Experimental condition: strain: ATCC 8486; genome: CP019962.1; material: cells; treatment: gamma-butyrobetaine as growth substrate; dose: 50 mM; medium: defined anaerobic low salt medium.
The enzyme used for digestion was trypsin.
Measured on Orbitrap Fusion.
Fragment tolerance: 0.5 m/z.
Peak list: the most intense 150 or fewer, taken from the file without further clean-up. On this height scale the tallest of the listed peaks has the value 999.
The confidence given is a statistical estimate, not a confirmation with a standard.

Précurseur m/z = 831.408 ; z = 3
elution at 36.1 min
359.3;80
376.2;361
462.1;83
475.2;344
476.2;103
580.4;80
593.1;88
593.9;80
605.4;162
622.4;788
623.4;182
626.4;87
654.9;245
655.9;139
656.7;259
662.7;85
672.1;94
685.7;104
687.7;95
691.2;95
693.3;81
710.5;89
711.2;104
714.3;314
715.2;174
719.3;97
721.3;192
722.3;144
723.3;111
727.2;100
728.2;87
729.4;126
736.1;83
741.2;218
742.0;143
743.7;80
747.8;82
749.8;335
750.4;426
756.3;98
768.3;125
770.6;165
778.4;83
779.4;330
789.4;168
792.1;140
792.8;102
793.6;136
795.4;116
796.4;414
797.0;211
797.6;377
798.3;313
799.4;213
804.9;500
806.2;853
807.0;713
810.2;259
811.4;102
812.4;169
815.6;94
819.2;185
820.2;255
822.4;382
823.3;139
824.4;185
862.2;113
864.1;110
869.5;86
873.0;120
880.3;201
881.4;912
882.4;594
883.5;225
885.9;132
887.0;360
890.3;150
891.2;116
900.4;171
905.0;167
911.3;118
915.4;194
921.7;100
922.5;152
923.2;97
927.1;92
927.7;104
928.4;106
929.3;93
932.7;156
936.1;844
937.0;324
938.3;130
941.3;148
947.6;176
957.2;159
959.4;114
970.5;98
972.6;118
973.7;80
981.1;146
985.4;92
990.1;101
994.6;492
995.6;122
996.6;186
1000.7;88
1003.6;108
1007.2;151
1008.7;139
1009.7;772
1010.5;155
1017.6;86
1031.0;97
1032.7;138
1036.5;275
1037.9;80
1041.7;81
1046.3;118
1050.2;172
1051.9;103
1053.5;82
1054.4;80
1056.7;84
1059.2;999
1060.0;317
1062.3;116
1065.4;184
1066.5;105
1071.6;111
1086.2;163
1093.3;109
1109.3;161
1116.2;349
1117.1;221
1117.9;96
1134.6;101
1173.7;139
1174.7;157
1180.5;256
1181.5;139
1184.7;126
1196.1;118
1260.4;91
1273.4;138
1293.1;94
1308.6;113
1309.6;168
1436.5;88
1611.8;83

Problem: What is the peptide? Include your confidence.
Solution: LDIHTLEYAQGADAIC[+57.0215]VFVNDK
ID confidence: 0.99
Next best: nothing close

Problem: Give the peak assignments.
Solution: 376.2 -> y(3), 475.2 -> y(4), 622.4 -> y(5), 721.3 -> y(6), 881.4 -> y(7), 994.6 -> y(8), 1065.4 -> y(9), 1180.5 -> y(10), 626.4 -> y(11)(2+), 1308.6 -> y(12), 654.9 -> y(12)(2+), 900.4 -> y(16)(2+), 957.2 -> y(17)(2+), 580.4 -> b(5), 693.3 -> b(6), 822.4 -> b(7), 985.4 -> b(8), 1184.7 -> b(10), 714.3 -> b(13)(2+), 749.8 -> b(14)(2+), 1611.8 -> b(15), 806.2 -> b(15)(2+), 936.1 -> b(17)(2+), 1009.7 -> b(18)(2+), 1059.2 -> b(19)(2+), 1116.2 -> b(20)(2+), 1173.7 -> b(21)(2+), 359.3 -> y(3)-NH3, 797.6 -> b(15)-H2O(2+), 476.2 -> y(4) isotope, 623.4 -> y(5) isotope, 823.3 -> b(7) isotope, 882.4 -> y(7) isotope, 995.6 -> y(8) isotope, 1066.5 -> y(9) isotope, 1181.5 -> y(10) isotope

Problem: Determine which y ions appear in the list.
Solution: y3, y4, y5, y6, y7, y8, y9, y10, y11, y12, y16 and y17.